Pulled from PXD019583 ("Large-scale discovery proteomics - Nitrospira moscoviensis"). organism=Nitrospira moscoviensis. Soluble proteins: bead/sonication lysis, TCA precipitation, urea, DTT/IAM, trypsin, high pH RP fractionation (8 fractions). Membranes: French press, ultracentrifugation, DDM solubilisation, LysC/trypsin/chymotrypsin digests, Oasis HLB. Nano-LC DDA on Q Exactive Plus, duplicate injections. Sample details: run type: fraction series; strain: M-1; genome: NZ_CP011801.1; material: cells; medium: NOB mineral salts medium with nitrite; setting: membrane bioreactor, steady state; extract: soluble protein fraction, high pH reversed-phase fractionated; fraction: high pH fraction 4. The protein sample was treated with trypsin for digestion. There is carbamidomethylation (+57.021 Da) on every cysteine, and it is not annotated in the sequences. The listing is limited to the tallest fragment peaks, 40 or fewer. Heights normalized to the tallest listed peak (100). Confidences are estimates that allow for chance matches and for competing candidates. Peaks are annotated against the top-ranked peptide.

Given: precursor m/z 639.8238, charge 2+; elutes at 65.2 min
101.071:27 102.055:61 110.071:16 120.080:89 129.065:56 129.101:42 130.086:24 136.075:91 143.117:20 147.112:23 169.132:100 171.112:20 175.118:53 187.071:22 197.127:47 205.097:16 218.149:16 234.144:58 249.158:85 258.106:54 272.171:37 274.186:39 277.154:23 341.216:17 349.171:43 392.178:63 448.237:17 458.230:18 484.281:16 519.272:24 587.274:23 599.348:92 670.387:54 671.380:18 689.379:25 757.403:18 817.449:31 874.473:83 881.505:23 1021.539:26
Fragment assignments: y1+ +R = 175.118; y2+ +V = 274.186; y5+ +PVE = 599.348; y6+ +A = 670.387; y7+ +F = 817.449; y8+ +G = 874.473; y9+ +F = 1021.539; b2+ +AG = 129.065; b3+ +E = 258.106; y4-H2O+ = 484.281; a2+ = 101.071; imm E = 102.055; imm F = 120.080
Call: AGEFGFAPVEVR, secure, 99%
Mods: none
Formula: C59H87N15O17
Monoisotopic mass: 1277.6404 Da
Mass error: -5.8 ppm
Backbone bonds with an ion: 8 of 11